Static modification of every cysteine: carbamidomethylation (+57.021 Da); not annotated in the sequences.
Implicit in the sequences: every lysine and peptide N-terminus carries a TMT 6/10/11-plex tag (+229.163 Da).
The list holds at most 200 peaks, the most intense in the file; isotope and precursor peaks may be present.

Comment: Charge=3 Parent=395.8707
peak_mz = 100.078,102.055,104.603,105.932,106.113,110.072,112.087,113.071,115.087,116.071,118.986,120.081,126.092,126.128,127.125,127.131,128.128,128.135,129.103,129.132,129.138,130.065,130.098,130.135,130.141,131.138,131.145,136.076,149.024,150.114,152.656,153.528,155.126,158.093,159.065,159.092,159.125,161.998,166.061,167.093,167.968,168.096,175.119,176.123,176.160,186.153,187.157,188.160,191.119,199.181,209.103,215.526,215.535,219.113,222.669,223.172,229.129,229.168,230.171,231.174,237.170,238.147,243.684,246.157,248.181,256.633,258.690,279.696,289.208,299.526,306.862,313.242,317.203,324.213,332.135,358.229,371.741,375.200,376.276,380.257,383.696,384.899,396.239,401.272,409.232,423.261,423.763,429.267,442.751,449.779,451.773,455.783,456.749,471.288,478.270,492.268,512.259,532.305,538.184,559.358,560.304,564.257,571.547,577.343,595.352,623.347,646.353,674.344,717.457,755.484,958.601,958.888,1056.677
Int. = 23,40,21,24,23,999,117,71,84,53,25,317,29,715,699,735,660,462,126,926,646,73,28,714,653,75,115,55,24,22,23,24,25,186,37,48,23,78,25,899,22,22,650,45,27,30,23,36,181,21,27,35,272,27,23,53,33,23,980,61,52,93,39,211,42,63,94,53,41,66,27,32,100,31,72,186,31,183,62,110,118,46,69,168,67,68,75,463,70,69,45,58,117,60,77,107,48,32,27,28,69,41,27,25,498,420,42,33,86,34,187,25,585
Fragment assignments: 110.07 imm(H) | 230.17 whole tag | 129.13 tag reporter | 127.13 tag reporter | 126.13 tag reporter | 130.14 tag reporter | 127.13 tag reporter | 128.13 tag reporter | 130.14 tag reporter | 175.12 y1+ | 129.14 tag reporter | 128.14 tag reporter | 246.16 y2+ | 158.09 y1-NH3+ | 375.20 y3+ | 112.09 imm(R-NH3) | 131.15 tag reporter | 317.20 b1+ | 131.14 tag reporter | 560.30 b3+ | 256.63 y4++ | 231.17 whole tag M+1 | 512.26 y4+ | 159.09 imm(W) | 176.12 y1+ M+1 | 646.35 a4+ | 289.21 a1+ | 102.06 imm(E) | 674.34 b4+ | 229.13 y2-NH3+ | 532.31 a3+
Candidate: SWGNHEAR - 98%
Modified residues: only the fixed ones | Bonds covered: 6 of 7 | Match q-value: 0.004 | Protein: WD repeat-containing protein 62 (WDR62, O43379) | Position in protein: 1282-1289 | Organism: Homo sapiens

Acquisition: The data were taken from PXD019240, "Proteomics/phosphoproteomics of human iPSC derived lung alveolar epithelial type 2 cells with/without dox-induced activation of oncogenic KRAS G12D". The biological source of the sample is Homo sapiens. Sample conditions: strain: iPSC line with NKX2-1 GFP and SFTPC tdTomato reporters; material: iPSC-derived alveolar epithelial type 2 cells; genotype: doxycycline-inducible KRAS G12D in AAVS1; extract: whole proteome; tmt mix: doxycycline vs vehicle. Digestion was done with trypsin. Mass spectrometer used: Q Exactive HF-X. Note that fragments of known charge are reported as if singly charged.